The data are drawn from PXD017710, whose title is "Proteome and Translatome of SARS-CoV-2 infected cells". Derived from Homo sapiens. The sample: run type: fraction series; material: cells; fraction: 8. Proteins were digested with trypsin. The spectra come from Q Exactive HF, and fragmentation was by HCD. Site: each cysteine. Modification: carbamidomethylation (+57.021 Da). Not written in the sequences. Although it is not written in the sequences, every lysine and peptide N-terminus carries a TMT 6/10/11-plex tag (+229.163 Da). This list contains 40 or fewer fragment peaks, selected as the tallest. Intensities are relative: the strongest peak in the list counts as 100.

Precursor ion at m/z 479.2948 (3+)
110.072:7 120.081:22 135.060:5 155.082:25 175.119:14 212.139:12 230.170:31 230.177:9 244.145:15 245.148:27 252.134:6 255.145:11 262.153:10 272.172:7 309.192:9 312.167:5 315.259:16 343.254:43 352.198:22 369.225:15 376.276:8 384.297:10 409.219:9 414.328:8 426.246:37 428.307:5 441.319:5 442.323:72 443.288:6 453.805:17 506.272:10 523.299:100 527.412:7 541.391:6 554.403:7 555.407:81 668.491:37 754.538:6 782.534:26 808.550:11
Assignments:
PG internal	155.082
y1+	175.119
intact tag	230.170
PGP internal	252.134
y2-NH3+	255.145
y5++	262.153
y2+	272.172
a1+	315.259
b1+	343.254
y3-NH3+	352.198
y3+	369.225
y4-NH3+	409.219
a2+	414.328
y4+	426.246
b2+	442.323
y5-NH3+	506.272
y5+	523.299
a3+	527.412
b3+	555.407
b4+	668.491
a5+	754.538
b5+	782.534
Leading candidate: LVLLNMPGPPR
Match probability: 0.99
Elemental formula: C63[13C]4H115N16[15N]O15S
Calculated monoisotopic mass: 1434.8584 Da
Matched intensity: 76%
Backbone bonds with an ion: 10 of 10
Precursor neutral mass: 1434.863 Da